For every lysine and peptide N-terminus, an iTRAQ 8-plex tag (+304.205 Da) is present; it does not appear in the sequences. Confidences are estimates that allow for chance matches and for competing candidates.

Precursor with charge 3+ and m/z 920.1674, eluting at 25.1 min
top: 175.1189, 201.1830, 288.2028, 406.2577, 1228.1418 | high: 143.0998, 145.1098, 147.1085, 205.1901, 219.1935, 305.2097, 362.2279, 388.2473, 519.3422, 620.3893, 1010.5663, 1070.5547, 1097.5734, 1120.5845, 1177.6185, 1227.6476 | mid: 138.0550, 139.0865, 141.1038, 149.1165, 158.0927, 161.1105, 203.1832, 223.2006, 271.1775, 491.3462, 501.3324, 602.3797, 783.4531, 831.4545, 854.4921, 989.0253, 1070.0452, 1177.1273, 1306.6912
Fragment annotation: {"175.1189": "y1 +R", "288.2028": "y2 +L", "1010.5663": "y9", "831.4545": "y16(2+)", "1070.0452": "y20(2+)", "1120.5845": "y21(2+) +T", "1177.1273": "y22(2+) +I", "406.2577": "b1 +T", "519.3422": "b2 +I", "620.3893": "b3 +T", "783.4531": "b4 +Y", "854.4921": "b5 +A", "1097.5734": "b7 +NE", "158.0927": "y1-17", "271.1775": "y2-17", "501.3324": "b2-18", "602.3797": "b3-18", "1306.6912": "b10-18", "491.3462": "a2", "305.2097": "cleaved tag", "1070.5547": "y20(2+)+i"}
Best hit: TITYANEVAGPGNRPSPAQLELR
Certainty: 90%
Formula: C113[13C]7H196N35[15N]O38 | Monoisotopic mass: 2757.4716 Da | Intensity explained: 51% | Protein: Pyridoxal kinase (A0A3Q1ELX2) | Protein positions: 264-286 | Residues whose order the peaks leave open: N6-E7, V8-R14, P15-E21

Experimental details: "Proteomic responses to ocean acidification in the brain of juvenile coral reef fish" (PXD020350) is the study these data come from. Organism: Acanthochromis polyacanthus. Recorded for this sample: material: whole brain; time: juvenile, 5 weeks old; extract: protein, tryptic peptides, SCX fractionated; mixed channels: control and elevated CO2 (short-term, long-term, inter-generational) for sensitive and tolerant parental phenotypes. The enzyme used for digestion was trypsin. Instrument of acquisition: Q Exactive HF.